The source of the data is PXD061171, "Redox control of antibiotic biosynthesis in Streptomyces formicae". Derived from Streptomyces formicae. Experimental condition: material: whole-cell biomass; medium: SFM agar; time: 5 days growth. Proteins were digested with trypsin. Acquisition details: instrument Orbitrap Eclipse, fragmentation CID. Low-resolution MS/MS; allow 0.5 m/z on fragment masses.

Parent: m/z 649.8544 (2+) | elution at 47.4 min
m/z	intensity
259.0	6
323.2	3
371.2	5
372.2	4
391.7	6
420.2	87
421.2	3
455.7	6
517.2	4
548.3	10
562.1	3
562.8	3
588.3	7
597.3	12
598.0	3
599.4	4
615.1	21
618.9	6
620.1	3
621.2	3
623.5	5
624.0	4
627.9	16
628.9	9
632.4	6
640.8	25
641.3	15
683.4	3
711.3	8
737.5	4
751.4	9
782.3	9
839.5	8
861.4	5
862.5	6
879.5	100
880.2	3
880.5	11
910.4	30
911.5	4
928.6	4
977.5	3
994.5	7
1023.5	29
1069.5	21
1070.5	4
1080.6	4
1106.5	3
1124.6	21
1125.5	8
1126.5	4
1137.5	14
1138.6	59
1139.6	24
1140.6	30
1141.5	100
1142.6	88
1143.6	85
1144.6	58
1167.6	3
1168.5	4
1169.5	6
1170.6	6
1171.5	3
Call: [TMTpro]-DQYAGAITR
Confidence in the match: 0.99
Modified residues: a TMTpro tag on the N-terminus
Elemental formula: C50[13C]7H92N14[15N]2O18
Calculated monoisotopic mass: 1297.6951 Da
Precursor error: -0.7 ppm
Matched intensity: 36%
Bond coverage: 8 of 8
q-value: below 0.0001
Labelled peaks: 517.2 [y5], 588.3 [y6], 751.4 [y7], 879.5 [y8], 420.2 [b1], 548.3 [b2], 711.3 [b3], 782.3 [b4], 839.5 [b5], 910.4 [b6], 1023.5 [b7], 1124.6 [b8], 371.2 [y3-H2O], 861.4 [y8-H2O], 862.5 [y8-NH3], 683.4 [a3], 640.8 [parent-H2O 2+], 421.2 [b1 isotope], 911.5 [b6 isotope], 1125.5 [b8 isotope]